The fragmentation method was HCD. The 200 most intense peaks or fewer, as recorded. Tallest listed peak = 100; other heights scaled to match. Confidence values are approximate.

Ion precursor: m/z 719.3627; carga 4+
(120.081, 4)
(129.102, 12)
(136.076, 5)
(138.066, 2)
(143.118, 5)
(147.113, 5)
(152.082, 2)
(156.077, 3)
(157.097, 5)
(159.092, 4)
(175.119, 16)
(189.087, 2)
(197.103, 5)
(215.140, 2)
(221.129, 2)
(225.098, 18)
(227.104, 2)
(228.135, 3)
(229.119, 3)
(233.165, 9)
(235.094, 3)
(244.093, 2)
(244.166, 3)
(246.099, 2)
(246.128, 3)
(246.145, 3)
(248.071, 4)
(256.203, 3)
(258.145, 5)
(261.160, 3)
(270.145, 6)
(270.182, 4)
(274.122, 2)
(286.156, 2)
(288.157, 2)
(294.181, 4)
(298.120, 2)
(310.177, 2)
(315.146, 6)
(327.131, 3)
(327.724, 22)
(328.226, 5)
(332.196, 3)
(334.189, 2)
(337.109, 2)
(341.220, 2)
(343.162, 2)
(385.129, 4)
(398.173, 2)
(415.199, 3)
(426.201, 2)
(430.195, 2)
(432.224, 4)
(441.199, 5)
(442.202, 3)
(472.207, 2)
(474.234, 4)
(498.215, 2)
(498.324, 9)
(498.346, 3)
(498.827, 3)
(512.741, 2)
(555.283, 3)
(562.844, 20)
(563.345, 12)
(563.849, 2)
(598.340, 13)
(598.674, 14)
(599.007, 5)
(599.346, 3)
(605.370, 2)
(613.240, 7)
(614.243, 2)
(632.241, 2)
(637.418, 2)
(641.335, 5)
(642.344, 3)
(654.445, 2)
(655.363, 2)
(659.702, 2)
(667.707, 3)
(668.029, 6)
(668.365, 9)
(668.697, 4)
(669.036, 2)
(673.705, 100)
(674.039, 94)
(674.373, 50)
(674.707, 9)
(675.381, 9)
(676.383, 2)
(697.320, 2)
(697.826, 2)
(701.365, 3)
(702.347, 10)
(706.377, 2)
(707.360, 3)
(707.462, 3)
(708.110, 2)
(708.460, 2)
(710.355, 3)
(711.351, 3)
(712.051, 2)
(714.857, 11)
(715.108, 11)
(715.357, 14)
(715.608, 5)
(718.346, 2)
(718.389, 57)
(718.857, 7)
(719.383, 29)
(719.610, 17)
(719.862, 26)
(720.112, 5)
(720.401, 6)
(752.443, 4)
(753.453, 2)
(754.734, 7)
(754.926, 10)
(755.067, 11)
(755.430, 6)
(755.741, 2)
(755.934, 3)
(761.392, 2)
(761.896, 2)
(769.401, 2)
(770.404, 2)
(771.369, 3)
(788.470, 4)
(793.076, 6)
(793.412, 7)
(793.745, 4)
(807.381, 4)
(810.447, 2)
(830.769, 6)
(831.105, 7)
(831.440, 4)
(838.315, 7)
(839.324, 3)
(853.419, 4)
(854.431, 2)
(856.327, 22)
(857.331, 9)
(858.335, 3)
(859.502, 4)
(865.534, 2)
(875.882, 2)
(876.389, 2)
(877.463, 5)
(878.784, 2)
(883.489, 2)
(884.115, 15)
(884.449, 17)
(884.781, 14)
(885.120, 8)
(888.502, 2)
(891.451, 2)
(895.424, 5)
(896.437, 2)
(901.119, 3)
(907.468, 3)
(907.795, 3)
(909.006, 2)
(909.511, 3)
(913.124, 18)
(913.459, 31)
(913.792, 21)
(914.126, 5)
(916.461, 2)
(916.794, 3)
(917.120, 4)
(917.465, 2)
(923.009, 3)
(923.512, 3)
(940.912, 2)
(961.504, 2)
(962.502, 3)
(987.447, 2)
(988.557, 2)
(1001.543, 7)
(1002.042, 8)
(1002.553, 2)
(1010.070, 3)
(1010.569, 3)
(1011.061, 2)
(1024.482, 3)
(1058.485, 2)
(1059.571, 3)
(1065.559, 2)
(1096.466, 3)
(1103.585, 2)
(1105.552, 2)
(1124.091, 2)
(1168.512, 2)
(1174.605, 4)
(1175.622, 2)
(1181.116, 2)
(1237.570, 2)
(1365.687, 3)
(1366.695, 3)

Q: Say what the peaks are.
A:
- 175.119: y(1) +R
- 654.445: y(5)
- 327.724: y(5)^2
- 498.324: y(8)^2 +LLD
- 562.844: y(9)^2 +E
- 754.926: y(13)^2
- 598.340: y(15)^3 +QR
- 673.705: y(17)^3 +PE
- 712.051: y(18)^3 +D
- 754.734: y(19)^3 +Q
- 793.076: y(20)^3 +D
- 830.769: y(21)^3 +L
- 884.115: y(22)^3 +C(cam)
- 913.124: y(23)^3 +S
- 225.098: b(2) +HS
- 385.129: b(3) +C(cam)
- 498.215: b(4) +L
- 613.240: b(5) +D
- 856.327: b(7) +QD
- 875.882: b(15)^2
- 1237.570: b(21)^2
- 637.418: y(5)-17
- 752.443: y(6)-17
- 865.534: y(7)-17
- 1001.543: y(17)-17^2
- 298.120: b(5)-18^2
- 838.315: b(7)-18
- 197.103: a(2)
- 714.857: precursor-18^4
- 715.108: precursor-17^4
- 227.104: internal-PE
- 229.119: internal-LD
- 244.093: internal-DQ
- 246.128: internal-C(cam)L-28
- 248.071: internal-SC(cam)
- 270.145: internal-PTA
- 274.122: internal-C(cam)L
- 472.207: internal-LDQD
- 328.226: y(5)^2 iso1
- 498.827: y(8)^2 iso1
- 563.345: y(9)^2 iso1
- 563.849: y(9)^2 iso2
- 598.674: y(15)^3 iso1
- 599.007: y(15)^3 iso2
- 599.346: y(15)^3 iso3
- 614.243: b(5) iso1
- 674.039: y(17)^3 iso1
- 674.373: y(17)^3 iso2
- 674.707: y(17)^3 iso3
- 715.357: precursor-17^4 iso1
- 715.608: precursor-17^4 iso2
- 753.453: y(6)-17 iso1
- 755.067: y(19)^3 iso1
- 755.430: y(13)^2 iso1
- 755.934: y(13)^2 iso2
- 793.412: y(20)^3 iso1
- 793.745: y(20)^3 iso2
- 831.105: y(21)^3 iso1
- 831.440: y(21)^3 iso2
- 839.324: b(7)-18 iso1
- 857.331: b(7) iso1
- 858.335: b(7) iso2
- 876.389: b(15)^2 iso1
- 884.449: y(22)^3 iso1
- 884.781: y(22)^3 iso2
- 885.120: y(22)^3 iso3
- 913.459: y(23)^3 iso1
- 913.792: y(23)^3 iso2
- 914.126: y(23)^3 iso3
- 1002.042: y(17)-17^2 iso1

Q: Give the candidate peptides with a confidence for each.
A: HSC(cam)LDQDPEQRPTADELLDRPLLR - 99%

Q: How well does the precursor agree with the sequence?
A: The error is +4.4 ppm relative to the theoretical m/z of 719.3595.